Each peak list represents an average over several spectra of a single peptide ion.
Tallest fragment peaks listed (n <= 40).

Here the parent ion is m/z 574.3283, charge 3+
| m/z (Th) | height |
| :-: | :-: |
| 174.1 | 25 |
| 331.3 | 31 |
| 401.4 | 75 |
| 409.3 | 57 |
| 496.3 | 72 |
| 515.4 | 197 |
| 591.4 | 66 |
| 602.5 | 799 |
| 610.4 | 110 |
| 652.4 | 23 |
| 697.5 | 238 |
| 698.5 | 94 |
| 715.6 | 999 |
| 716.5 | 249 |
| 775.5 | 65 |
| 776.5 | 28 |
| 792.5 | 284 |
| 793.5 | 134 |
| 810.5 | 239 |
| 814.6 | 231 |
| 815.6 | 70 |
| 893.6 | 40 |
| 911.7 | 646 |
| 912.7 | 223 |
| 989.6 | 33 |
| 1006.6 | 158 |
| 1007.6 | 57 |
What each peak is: 401.4 y3, 515.4 y4, 602.5 y5, 715.6 y6, 814.6 y7, 911.7 y8, 610.4 b6, 697.5 b7, 810.5 b8, 1006.6 b10, 893.6 y8-H2O, 792.5 b8-H2O, 989.6 b10-NH3, 174.1 a2, 716.5 y6 isotope, 793.5 b8-H2O isotope, 815.6 y7 isotope, 912.7 y8 isotope, 1007.6 b10 isotope
Putative peptide: SNSALHSIPVLSNLLR [high]
PTMs: none
Molecular formula: C75H129N23O23
Explained intensity: 92%
Backbone bonds with an ion: 8 of 15
Residues whose order the peaks leave open: S1-H6, L14-R16

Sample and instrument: The sample originates from Zea mays. Fragmentation was done with HCD. Low-resolution MS/MS; allow 0.5 m/z on fragment masses.